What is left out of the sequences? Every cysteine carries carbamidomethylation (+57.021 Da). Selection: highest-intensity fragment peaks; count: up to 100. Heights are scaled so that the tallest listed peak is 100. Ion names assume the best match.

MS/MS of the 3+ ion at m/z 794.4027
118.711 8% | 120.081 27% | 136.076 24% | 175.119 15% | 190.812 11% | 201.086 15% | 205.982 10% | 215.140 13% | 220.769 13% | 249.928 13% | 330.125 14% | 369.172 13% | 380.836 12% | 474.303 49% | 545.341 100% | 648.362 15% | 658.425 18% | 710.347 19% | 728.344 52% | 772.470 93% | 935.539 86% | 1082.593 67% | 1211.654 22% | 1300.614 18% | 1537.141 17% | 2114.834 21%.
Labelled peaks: imm(F) = 120.081; imm(Y) = 136.076; y1 = 175.119; AE internal = 201.086; a2 = 215.140; y4 = 474.303; y5 = 545.341; y6 = 658.425; b7-H2O = 710.347; b7 = 728.344; y7 = 772.470; y8 = 935.539; y9 = 1082.593; y10 = 1211.654
Candidates, best first: {"ELAEEGVLEEAEFYNIASLVR": "fairly high"}
PTMs: none
Molecular formula: C106H165N25O37
Error: +2.7 ppm
Matched intensity: 79%
Protein's organism: Homo sapiens
Observed mass: 2380.186 Da
Order taken from the database: E1-V7, L8-A11, S18-V20

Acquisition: Material from Homo sapiens was analysed. The proteins underwent trypsin digestion. For these spectra the fragmentation method was HCD.